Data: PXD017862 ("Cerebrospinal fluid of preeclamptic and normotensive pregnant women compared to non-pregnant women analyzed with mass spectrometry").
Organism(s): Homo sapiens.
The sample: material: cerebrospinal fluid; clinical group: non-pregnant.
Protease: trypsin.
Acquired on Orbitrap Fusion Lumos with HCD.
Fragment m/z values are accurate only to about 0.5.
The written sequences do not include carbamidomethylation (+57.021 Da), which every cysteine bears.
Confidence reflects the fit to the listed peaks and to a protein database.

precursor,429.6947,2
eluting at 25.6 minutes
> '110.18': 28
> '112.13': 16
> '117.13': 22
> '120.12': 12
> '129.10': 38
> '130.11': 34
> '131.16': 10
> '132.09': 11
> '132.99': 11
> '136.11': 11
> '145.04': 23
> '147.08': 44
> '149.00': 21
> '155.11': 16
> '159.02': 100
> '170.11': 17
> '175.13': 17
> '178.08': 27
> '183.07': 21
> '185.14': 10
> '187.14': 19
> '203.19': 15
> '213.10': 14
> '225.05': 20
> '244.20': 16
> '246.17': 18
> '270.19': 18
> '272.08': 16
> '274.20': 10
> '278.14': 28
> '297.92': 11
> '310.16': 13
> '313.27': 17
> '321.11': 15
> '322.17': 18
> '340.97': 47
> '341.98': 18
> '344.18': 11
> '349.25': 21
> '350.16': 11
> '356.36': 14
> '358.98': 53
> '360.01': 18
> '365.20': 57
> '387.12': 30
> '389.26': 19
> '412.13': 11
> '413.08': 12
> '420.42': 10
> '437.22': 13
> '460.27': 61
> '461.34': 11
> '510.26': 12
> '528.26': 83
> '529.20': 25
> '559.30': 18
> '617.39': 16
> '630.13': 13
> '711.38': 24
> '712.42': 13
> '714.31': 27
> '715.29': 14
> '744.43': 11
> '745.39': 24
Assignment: GSEDPEPK
Reliability: 50%
Fragment matches: [(147.08, "y1"), (244.20, "y2"), (714.31, "y6"), (145.04, "b2"), (274.20, "b3"), (389.26, "b4"), (129.10, "y1-H2O"), (117.13, "a2"), (246.17, "a3"), (715.29, "y6 M+1")]